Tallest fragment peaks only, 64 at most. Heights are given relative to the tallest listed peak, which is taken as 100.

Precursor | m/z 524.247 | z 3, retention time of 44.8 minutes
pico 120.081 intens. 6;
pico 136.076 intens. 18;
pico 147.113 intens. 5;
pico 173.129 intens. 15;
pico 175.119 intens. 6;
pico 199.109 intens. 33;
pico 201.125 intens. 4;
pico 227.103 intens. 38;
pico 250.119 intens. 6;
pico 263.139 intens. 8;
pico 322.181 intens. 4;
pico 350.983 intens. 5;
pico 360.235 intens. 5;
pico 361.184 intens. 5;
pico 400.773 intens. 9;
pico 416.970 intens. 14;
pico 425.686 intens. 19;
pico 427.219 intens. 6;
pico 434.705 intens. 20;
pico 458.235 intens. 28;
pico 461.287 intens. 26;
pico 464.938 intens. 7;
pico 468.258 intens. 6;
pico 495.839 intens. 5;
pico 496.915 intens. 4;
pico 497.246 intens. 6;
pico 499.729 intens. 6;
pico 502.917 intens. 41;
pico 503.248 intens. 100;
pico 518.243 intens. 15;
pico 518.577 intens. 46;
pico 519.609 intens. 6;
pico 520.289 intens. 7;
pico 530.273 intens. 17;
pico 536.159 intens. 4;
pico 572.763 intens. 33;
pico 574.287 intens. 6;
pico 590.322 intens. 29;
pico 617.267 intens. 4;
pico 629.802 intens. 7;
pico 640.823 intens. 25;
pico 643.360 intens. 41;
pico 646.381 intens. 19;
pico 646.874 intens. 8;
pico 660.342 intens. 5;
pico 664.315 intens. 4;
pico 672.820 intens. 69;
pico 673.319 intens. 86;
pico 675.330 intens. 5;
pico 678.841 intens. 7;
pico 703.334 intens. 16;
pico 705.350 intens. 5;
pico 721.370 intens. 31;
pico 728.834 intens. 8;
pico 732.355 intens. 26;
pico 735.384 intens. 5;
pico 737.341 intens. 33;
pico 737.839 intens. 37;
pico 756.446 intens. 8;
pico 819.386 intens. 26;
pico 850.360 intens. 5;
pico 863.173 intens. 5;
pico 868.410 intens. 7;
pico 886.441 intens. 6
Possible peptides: {"PESIFEM[Oxidation]METGKR": 0.99}
Cleavages seen: 10 of 12; Source protein: Exosome complex component RRP42 (EXOSC7, Q15024); Taxon: Homo sapiens; Neutral mass: 1569.719 Da
Labelled peaks: y1 +R = 175.119, y3 +GK = 360.235, y4 +T = 461.287, y5 +E = 590.322, y6 +M = 721.370, y6++ = 361.184, y7 +M[Oxidation] = 868.410, y7++ = 434.705, y9++ +FE = 572.763, y11++ +SI = 672.820, y12++ +E = 737.341, b2 +PE = 227.103, b4 +SI = 427.219, b5 +F = 574.287, b6 +E = 703.334, b7 +M[Oxidation] = 850.360, y11-CH4SO++ = 640.823, y11-NH3++ = 664.315, y12-NH3++ = 728.834, a2 = 199.109, precursor-CH4SO+++ = 502.917, precursor-H2O+++ = 518.243, precursor-NH3+++ = 518.577, int(SI-CO) = 173.129, int(SI) = 201.125, imm(F) = 120.081, y11++ M+1 = 673.319, y12++ M+1 = 737.839

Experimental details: Species sampled: Homo sapiens. Fragment ions were generated by HCD.